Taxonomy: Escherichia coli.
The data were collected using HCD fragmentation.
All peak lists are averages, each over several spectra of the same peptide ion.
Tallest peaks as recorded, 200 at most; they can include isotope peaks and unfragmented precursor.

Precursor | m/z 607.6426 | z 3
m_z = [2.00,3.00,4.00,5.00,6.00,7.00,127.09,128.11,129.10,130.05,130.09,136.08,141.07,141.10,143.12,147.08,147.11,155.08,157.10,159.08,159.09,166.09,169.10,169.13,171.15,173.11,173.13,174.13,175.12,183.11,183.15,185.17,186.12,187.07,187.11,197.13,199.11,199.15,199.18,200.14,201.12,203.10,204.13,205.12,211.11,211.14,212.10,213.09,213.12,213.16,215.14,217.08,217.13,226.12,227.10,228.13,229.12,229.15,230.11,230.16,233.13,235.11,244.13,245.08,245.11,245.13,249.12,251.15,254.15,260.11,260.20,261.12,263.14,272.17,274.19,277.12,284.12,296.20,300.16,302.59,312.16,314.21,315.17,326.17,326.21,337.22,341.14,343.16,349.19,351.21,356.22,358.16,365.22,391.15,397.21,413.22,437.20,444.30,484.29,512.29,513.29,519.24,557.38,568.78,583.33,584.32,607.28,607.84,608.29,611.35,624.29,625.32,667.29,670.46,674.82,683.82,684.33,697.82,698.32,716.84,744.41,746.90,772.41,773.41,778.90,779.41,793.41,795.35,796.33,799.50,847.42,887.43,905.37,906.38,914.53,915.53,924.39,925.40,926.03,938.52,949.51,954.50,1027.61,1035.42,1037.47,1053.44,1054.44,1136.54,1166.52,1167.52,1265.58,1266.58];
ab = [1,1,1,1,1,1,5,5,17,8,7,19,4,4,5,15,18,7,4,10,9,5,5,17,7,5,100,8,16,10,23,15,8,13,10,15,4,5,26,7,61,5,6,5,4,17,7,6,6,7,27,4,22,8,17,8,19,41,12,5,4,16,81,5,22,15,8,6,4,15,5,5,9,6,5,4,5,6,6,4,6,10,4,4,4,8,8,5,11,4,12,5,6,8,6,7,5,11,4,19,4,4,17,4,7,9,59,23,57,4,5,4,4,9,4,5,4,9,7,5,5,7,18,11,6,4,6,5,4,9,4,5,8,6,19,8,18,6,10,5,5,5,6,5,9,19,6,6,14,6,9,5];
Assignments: 129.10: y1-H2O | 130.09: y1-NH3 | 147.11: y1 | 173.13: a2 | 174.13: a2 13C | 183.11: b2-H2O | 201.12: b2 | 260.20: y2 | 296.20: b3-H2O | 314.21: b3 | 356.22: ILE internal | 624.29: y8-H2O^2+ | 697.82: y9^2+ | 698.32: y9^2+ 13C | 796.33: y4 | 924.39: y5 | 925.40: y5 13C | 1035.42: y6-H2O | 1053.44: y6 | 1054.44: y6 13C | 1166.52: y7 | 1167.52: y7 13C | 1265.58: y8 | 1266.58: y8 13C
Best candidate: SLILEVIEQC[Glutathione]QIK [99%]
Monoisotopic mass: 1819.9060 Da | Backbone bonds with an ion: 10 of 12 | Residues the ladder does not order: S1-L2, C10-Q11